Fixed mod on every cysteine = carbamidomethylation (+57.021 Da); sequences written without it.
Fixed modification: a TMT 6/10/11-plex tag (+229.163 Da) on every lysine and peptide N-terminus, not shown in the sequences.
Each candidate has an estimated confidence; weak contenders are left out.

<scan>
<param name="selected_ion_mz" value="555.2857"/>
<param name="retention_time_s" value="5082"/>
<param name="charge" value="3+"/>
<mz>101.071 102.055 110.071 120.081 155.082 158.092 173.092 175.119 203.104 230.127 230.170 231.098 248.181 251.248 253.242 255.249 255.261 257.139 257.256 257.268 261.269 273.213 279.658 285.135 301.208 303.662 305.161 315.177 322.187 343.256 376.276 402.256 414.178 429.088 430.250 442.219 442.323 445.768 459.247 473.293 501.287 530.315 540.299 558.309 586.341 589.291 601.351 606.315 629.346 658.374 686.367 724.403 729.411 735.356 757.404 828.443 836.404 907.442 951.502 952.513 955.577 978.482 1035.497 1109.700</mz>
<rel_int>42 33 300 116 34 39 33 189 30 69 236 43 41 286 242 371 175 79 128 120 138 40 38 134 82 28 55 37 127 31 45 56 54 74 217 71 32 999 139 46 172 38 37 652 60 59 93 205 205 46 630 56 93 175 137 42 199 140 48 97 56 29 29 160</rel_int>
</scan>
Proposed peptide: AEAGAGAATEFHFR 0.99
Modifications: only the fixed ones
Precursor mass error: +2.1 ppm
Intensity explained: 61%
Taxon: Cyprinodon variegatus
Order not fixed by the main ion series: none
What each peak is:
mz,ion
558.309,b4
686.367,b6
110.071,H immonium
230.170,tag ion
430.250,b2
606.315,y4
629.346,b5
836.404,y6
175.119,y1
735.356,y5
501.287,b3
907.442,y7
459.247,y3
757.404,b7
285.135,internal FH
322.187,y2
120.081,F immonium
601.351,a5
729.411,a7
301.208,b1
257.139,internal FH-CO
442.219,y3-NH3
230.127,y3++
589.291,y4-NH3
402.256,a2
305.161,y2-NH3
414.178,internal EFH
658.374,a6
473.293,a3
231.098,internal TE
828.443,b8
273.213,a1
158.092,y1-NH3
530.315,a4
540.299,b4-H2O
155.082,internal AT-H2O
102.055,E immonium
173.092,internal AT
203.104,internal TE-CO
1035.497,y9
978.482,y8
303.662,y4++

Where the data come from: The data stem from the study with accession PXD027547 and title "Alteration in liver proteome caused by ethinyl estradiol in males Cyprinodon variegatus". Biological source: Cyprinodon variegatus. Sample details: run type: fraction series; material: liver; sex: male; TMT mix: 5 ethinyl estradiol 100 ng/L pools and 5 solvent control (DMSO) pools; time: 7 days exposure. Enzyme used for proteolysis: trypsin. The instrument used was LTQ Orbitrap Elite.